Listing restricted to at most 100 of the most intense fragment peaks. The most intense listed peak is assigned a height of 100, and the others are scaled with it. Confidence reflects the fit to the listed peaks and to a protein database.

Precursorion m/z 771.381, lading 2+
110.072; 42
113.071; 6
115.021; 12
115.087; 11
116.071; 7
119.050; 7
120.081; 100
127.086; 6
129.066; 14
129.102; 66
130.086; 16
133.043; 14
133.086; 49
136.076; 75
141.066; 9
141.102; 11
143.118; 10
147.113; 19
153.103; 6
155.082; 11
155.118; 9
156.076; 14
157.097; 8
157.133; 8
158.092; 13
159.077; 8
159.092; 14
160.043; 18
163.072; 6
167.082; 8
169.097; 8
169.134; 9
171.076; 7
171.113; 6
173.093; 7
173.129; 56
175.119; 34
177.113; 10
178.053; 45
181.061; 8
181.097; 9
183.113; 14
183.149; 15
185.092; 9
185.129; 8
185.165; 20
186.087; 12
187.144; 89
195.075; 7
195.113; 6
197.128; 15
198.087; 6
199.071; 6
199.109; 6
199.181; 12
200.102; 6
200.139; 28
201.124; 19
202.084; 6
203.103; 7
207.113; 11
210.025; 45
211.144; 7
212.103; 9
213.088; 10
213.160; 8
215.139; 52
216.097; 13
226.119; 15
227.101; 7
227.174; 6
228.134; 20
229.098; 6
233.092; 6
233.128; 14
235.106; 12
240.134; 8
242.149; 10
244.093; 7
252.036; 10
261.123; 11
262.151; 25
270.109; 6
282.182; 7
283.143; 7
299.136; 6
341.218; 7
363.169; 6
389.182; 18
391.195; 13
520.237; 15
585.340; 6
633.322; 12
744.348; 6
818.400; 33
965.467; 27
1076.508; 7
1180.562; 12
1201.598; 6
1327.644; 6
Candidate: TLFSQFGQIEESR - very high, 99%
Mods: none
Calculated monoisotopic mass: 1540.7522 Da
Bond coverage: 9 of 12
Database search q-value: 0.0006
Residues whose order the peaks leave open: T1-L2, S4-Q5, G7-Q8
What each peak is:
m/z 175.119: y1
m/z 262.151: y2
m/z 391.195: y3
m/z 520.237: y4
m/z 633.322: y5
m/z 818.400: y7
m/z 965.467: y8
m/z 1180.562: y10
m/z 215.139: b2
m/z 158.092: y1-NH3
m/z 744.348: y6-NH3
m/z 1076.508: y9-NH3
m/z 197.128: b2-H2O
m/z 187.144: a2
m/z 363.169: int. FSQ
m/z 120.081: immonium F

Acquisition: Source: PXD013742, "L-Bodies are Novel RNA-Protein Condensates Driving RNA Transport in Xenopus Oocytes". Organism(s): Xenopus laevis. Experimental condition: material: oocyte lysate, cross-linked, size-exclusion void-volume fractions; time: stage II oocyte. The protease used was trypsin. The mass spectrometer was Q Exactive.